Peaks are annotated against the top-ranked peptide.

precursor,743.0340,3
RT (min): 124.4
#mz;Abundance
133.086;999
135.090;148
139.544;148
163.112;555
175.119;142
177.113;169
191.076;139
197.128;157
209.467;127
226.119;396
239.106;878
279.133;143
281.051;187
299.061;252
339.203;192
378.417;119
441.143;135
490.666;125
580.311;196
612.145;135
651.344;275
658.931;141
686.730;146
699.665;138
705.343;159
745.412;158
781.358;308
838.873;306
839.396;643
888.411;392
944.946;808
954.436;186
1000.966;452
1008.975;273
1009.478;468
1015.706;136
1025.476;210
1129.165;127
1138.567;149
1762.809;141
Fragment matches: 944.946 y(17)^2+; 839.396 y(7); 1009.478 y(18)^2+ isotope; 888.411 y(16)^2+; 838.873 y(15)^2+; 651.344 y(5); 1008.975 y(18)^2+; 1025.476 y(9); 580.311 y(4); 339.203 b(3); 954.436 y(8); 705.343 y(19)^3+; 1138.567 y(10); 175.119 y(1)
Ranking: {"LPQLVDMAAQIADGMAYIER and a sodium ion in place of a proton (+21.982 Da), position not fixed by the fragments": 0.90}
Protein: Tyrosine-protein kinase Yes (YES1, P07947); Taxon: Homo sapiens; Precursor neutral mass: 2226.080 Da

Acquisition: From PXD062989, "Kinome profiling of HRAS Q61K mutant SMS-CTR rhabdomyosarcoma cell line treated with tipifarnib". The sample was obtained from Homo sapiens. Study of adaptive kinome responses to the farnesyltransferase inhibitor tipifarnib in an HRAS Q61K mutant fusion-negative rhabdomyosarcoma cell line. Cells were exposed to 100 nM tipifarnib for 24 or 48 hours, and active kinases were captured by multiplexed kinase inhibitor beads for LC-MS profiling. The sample: strain: SMS-CTR; material: rhabdomyosarcoma cell line; genotype: HRAS Q61K mutant; extract: multiplexed kinase inhibitor bead enrichment. The proteins underwent trypsin digestion. Fragmentation by HCD; spectra measured on Q Exactive HF.